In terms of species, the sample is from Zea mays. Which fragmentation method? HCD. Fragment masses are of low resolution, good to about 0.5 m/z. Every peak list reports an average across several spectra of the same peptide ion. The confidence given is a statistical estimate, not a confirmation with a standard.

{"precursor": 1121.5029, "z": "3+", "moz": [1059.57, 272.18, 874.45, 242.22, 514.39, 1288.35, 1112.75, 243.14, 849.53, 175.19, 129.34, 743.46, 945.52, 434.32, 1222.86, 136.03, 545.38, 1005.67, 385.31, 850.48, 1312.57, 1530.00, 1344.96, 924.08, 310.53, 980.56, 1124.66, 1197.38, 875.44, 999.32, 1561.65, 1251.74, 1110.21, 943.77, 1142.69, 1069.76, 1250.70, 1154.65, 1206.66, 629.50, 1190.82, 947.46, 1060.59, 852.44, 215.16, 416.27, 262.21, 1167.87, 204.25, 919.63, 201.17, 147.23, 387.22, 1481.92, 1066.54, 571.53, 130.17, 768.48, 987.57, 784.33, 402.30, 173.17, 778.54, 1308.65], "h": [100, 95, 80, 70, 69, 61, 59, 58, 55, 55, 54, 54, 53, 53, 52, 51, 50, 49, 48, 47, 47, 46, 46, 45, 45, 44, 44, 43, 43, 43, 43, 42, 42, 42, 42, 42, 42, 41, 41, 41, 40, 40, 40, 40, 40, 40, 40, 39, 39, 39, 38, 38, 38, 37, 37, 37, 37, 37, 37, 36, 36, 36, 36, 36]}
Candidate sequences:
- LQC[+57.0215]C[+57.0215]LLMNGLVHEASEEATM[+15.9949]NAMNDELPR (likely)
- LQC[+57.0215]C[+57.0215]LLM[+15.9949]NGLVHEASEEATMNAMNDELPR (long shot)
Same sequence; the site is what is uncertain.
Matched peaks (top candidate): 175.19 = y1, 242.22 = b2, 272.18 = y2, 385.31 = y3, 402.30 = b3, 514.39 = y4, 629.50 = y5, 743.46 = y6, 874.45 = y7, 875.44 = y7 13C, 919.63 = b7 or b16-H2O(2+), 945.52 = y8, 1059.57 = y9, 1060.59 = y9 13C, 1206.66 = y10, 1222.86 = y22(2+), 1288.35 = y23(2+), 1344.96 = y24(2+), 1561.65 = y27(2+)